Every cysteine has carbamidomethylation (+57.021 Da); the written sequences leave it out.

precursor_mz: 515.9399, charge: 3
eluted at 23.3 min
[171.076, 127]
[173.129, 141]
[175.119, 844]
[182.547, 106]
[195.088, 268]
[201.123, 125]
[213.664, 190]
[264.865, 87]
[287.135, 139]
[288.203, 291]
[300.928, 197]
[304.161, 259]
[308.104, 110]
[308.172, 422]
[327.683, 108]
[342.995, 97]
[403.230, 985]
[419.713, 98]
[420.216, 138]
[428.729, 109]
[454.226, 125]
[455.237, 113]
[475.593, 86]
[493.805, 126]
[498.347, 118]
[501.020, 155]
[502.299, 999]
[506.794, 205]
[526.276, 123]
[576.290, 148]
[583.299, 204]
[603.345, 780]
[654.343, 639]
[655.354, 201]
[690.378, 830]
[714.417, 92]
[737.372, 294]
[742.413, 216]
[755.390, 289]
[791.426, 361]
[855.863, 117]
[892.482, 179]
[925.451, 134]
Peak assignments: y1 at 175.119, y2 at 304.161, y3 at 403.230, y4 at 502.299, y5 at 603.345, y6 at 690.378, y7 at 791.426, y8 at 892.482, b3 at 308.172, b4 at 455.237, b5 at 526.276, b6 at 583.299, b7 at 654.343, b8 at 755.390, y2-17 at 287.135, b8-18 at 737.372, b9-18^2+ at 419.713, b10-18 at 925.451, internal TV-28 at 173.129, internal TV at 201.123
Proposed peptide: VAHFAGATTSTVVER - very strong
Molecular formula: C67H108N20O22
Calculated mass: 1544.7947 Da
Bond coverage: 12 of 14
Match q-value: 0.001
Neutral mass: 1544.798 Da
Residues the ladder does not order: V1-H3

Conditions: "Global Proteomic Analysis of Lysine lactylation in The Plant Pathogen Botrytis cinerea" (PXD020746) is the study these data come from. Digestion: trypsin. Instrument: Q Exactive HF; fragmentation: HCD.